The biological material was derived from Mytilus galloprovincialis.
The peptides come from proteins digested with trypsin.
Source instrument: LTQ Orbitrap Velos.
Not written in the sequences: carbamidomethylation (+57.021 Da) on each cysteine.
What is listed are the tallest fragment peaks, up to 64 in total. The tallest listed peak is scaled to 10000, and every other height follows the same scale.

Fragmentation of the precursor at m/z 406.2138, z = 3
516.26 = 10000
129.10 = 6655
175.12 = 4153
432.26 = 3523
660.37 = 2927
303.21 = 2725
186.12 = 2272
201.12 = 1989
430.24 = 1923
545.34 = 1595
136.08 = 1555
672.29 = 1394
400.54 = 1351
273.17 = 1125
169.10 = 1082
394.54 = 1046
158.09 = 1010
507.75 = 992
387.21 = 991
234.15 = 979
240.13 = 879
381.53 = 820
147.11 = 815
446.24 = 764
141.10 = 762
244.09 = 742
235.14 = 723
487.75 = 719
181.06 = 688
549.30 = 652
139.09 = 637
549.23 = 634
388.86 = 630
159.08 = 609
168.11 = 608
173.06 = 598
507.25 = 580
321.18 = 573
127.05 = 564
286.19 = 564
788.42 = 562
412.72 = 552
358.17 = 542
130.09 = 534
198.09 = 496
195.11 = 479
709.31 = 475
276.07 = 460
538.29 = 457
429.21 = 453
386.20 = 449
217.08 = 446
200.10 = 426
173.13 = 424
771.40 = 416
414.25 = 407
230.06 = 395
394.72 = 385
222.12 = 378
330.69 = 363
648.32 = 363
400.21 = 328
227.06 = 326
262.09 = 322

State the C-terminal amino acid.
Arginine, R.

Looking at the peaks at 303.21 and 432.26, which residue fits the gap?
The distance between the peaks is 129.05, which fits the residue mass of glutamate (E), 129.04.

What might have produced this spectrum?
GKGDAQDIEKR
Posterior probability: 99%
Competing matches: -

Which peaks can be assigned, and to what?
y_1 at 175.12; y_2 at 303.21; y_3 at 432.26; y_4 at 545.34; y_4 2+ at 273.17; y_5 at 660.37; y_5 2+ at 330.69; y_6 at 788.42; y_6 2+ at 394.72; y_7 2+ at 430.24; y_8 2+ at 487.75; y_9 2+ at 516.26; y_10 3+ at 387.21; b_2 at 186.12; b_4 at 358.17; b_5 at 429.21; b_7 at 672.29; y_1-NH3 at 158.09; y_2-NH3 at 286.19; y_3-H2O at 414.25; y_6-NH3 at 771.40; y_6-NH3 2+ at 386.20; y_9-H2O 2+ at 507.25; y_9-NH3 2+ at 507.75; b_2-H2O at 168.11; b_2-NH3 at 169.10; prec-H2O 3+ at 400.21; prec-NH3 3+ at 400.54; int. GD at 173.06; int. AQ at 200.10; int. QD at 244.09